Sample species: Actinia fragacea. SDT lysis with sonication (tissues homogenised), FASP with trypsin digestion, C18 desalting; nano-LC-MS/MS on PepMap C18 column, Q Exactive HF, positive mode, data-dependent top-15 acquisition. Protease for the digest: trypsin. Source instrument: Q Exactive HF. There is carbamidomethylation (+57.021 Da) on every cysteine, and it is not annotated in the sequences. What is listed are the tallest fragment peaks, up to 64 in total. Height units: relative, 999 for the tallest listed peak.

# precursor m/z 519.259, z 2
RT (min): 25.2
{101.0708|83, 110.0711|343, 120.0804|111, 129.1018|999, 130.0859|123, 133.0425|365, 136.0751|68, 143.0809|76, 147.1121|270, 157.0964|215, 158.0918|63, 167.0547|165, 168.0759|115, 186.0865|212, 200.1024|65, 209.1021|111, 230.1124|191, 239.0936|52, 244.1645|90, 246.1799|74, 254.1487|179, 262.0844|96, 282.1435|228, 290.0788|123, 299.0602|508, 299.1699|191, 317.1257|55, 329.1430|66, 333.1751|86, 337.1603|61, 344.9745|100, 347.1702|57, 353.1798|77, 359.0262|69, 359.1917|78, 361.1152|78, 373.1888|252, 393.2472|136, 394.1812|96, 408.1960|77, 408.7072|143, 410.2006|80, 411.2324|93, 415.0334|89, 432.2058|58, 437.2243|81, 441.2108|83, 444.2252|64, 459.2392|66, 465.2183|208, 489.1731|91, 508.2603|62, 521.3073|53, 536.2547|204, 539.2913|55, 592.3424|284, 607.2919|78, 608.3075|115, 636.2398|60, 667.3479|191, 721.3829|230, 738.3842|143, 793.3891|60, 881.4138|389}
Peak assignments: 147.1121 = y1, 246.1799 = y2, 393.2472 = y3, 521.3073 = y4, 592.3424 = y5, 721.3829 = y6, 881.4138 = y7, 441.2108 = y7++, 157.0964 = b2, 317.1257 = b3, 130.0859 = y1-NH3, 432.2058 = y7-H2O++, 129.1018 = a2, 329.1430 = int(EAQ), 347.1702 = int(AQF), 361.1152 = int(CEA), 489.1731 = int(CEAQ), 101.0708 = immonium Q, 120.0804 = immonium F, 133.0425 = immonium C(cam)
Potential peptides:
1) GVCEAQFVK | high
Modifications: only the fixed ones
Molecular formula: C45H72N12O14S
Monoisotopic mass: 1036.5012 Da
Share of listed intensity explained: 41%
Bonds covered: 7 of 8
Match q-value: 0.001
Measured neutral mass: 1036.503 Da